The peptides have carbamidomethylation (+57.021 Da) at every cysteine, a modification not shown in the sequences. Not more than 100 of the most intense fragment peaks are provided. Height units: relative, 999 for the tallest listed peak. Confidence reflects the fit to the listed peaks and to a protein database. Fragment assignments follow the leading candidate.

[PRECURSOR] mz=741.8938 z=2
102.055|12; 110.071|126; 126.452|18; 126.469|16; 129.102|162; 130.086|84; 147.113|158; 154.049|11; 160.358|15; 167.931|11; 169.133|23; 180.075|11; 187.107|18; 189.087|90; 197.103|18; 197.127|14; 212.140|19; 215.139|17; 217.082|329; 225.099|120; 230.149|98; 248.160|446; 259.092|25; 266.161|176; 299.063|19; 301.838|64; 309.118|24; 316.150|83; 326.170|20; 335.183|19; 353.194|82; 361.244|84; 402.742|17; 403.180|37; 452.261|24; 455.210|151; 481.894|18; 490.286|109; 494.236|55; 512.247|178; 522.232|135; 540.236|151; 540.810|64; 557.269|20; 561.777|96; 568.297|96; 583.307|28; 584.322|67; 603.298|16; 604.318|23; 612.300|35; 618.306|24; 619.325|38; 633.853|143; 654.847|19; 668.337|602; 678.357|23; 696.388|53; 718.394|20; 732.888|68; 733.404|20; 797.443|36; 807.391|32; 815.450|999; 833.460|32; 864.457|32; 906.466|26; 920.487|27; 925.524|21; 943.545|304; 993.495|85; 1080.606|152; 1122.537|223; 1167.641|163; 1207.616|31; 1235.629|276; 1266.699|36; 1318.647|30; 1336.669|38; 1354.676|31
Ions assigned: 147.113 -> y1 +K | 248.160 -> y2 +T | 361.244 -> y3 +I | 490.286 -> y4 +E | 619.325 -> y5 +E | 718.394 -> y6 +V | 815.450 -> y7 +P | 943.545 -> y8 +K | 1080.606 -> y9 +H | 540.810 -> y9^2 | 1167.641 -> y10 +S | 584.322 -> y10^2 | 1266.699 -> y11 +V | 633.853 -> y11^2 | 217.082 -> b2 +SE | 316.150 -> b3 +V | 403.180 -> b4 +S | 540.236 -> b5 +H | 668.337 -> b6 +K | 864.457 -> b8 +PV | 993.495 -> b9 +E | 1122.537 -> b10 +E | 561.777 -> b10^2 | 1235.629 -> b11 +I | 618.306 -> b11^2 | 1336.669 -> b12 +T | 129.102 -> y1-18 | 130.086 -> y1-17 | 230.149 -> y2-18 | 797.443 -> y7-18 | 925.524 -> y8-18 | 522.232 -> b5-18 | 1318.647 -> b12-18 | 189.087 -> a2 | 512.247 -> a5 | 732.888 -> precursor-18^2 | 169.133 -> int. PV-28 | 187.107 -> int. VS | 197.103 -> int. SH-28 | 197.127 -> int. PV | 215.139 -> int. IT | 225.099 -> int. SH | 259.092 -> int. EE | 266.161 -> int. HK | 326.170 -> int. PVE | 335.183 -> int. SHK-18 | 353.194 -> int. SHK | 452.261 -> int. VSHK | 455.210 -> int. PVEE | 568.297 -> int. PVEEI | 102.055 -> E immonium | 110.071 -> H immonium
Potential peptides:
1) SEVSHKPVEEITK [secure]
PTMs: none
Elemental formula: C64H107N17O23
Precursor mass error: +0.3 ppm
Backbone bonds with an ion: 11 of 12
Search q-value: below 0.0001
Protein: SMP domain-containing protein (SMACR_03184, A0A8S9A5M4)
Taxon: Sordaria macrospora
Measured neutral mass: 1481.773 Da
Peptide ends: one end was not made by the enzyme

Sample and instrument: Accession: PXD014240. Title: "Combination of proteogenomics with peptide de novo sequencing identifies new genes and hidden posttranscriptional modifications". The sample was obtained from Sordaria macrospora. Sample conditions: strain: R19027 (wild type); genotype: wild type; genome: PRJNA391581; material: mycelium; time: 7 days; medium: BMM liquid medium; method: trypsin digestion, pH 8. The proteins underwent trypsin digestion.